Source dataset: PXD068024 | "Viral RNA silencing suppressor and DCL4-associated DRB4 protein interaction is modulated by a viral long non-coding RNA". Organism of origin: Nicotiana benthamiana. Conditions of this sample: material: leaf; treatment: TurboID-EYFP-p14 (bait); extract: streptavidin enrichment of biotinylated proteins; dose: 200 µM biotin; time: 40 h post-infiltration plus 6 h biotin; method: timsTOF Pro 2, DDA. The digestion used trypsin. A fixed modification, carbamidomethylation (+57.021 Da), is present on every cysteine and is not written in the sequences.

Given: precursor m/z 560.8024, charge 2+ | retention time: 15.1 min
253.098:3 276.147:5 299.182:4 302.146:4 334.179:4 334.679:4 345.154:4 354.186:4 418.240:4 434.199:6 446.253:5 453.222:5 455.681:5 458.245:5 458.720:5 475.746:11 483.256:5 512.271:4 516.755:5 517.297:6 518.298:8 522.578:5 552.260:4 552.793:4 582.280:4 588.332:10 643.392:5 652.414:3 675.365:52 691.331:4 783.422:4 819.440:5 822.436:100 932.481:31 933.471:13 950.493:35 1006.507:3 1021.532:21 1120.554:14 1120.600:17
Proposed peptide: VAQFSAQIEK
Confidence: 99%
Chemical formula: C50H81N13O16
Calculated monoisotopic mass: 1119.5924 Da
Mass error: -1.9 ppm
Matched intensity: 69%
Bonds covered: 6 of 9
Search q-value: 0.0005
Precursor neutral mass: 1119.590 Da
Stretches of unproven order: Q7-K10
Ion assignments:
253.098 3 ?
276.147 5 ?
299.182 4 ?
302.146 4 ?
334.179 4 ?
334.679 4 ?
345.154 4 ?
354.186 4 ?
418.240 4 ?
434.199 6 int. AQFS
446.253 5 ?
453.222 5 ?
455.681 5 ?
458.245 5 ?
458.720 5 ?
475.746 11 y(8)(2+)
483.256 5 ?
512.271 4 ?
516.755 5 ?
517.297 6 y(4)
518.298 8 ?
522.578 5 ?
552.260 4 ?
552.793 4 ?
582.280 4 ?
588.332 10 y(5)
643.392 5 ?
652.414 3 ?
675.365 52 y(6)
691.331 4 ?
783.422 4 ?
819.440 5 ?
822.436 100 y(7)
932.481 31 y(8)-18
933.471 13 y(8)-17
950.493 35 y(8)
1006.507 3 ?
1021.532 21 y(9)
1120.554 14 ?
1120.600 17 precursor